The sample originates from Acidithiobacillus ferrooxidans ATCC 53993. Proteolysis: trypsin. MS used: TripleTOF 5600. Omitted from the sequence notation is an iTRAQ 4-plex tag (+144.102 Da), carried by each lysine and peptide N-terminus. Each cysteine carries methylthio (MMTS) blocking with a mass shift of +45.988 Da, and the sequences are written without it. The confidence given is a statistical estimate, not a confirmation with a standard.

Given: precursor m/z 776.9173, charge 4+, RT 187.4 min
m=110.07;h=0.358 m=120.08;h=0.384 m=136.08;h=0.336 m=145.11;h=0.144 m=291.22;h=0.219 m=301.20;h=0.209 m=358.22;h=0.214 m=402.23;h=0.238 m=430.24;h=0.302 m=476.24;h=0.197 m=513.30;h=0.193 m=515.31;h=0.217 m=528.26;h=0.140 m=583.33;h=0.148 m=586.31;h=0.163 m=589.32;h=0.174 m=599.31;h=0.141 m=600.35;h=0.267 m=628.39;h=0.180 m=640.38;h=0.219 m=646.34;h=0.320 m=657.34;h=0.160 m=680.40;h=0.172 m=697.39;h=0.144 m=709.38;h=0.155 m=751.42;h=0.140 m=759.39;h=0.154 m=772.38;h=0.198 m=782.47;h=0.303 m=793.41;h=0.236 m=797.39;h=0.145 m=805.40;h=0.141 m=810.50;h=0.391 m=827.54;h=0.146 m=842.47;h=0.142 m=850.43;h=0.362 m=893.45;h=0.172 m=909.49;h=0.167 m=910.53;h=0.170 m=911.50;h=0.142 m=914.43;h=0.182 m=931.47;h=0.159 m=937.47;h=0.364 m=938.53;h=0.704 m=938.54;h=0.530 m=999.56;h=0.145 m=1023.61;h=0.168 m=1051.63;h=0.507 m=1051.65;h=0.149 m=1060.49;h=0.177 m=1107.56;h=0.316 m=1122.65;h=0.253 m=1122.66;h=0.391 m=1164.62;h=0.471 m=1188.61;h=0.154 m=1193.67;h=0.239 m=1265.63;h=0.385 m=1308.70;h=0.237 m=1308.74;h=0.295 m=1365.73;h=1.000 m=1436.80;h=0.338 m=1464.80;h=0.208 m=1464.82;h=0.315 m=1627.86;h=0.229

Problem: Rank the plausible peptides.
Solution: LRGEPLQLAADGVYLVTGGLSGFGLETAR 0.99

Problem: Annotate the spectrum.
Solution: Imm-F = 120.08, Imm-Y = 136.08, y4 = 476.24, b4-NH3 = 583.33, y5 = 589.32, b4 = 600.35, y6 = 646.34, b5 = 697.39, y7 = 793.41, b6 = 810.50, y8 = 850.43, b16-H2O++ = 911.50, y9 = 937.47, b7 = 938.54, b18++ = 999.56, b8 = 1051.63, y11 = 1107.56, b9 = 1122.66, y12 = 1164.62, b10 = 1193.67, y13 = 1265.63, y26-H2O++ = 1308.70, b11 = 1308.74, b12 = 1365.73, b13 = 1464.82, b14 = 1627.86

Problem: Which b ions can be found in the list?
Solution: b4, b5, b6, b7, b8, b9, b10, b11, b12, b13, b14 and b18.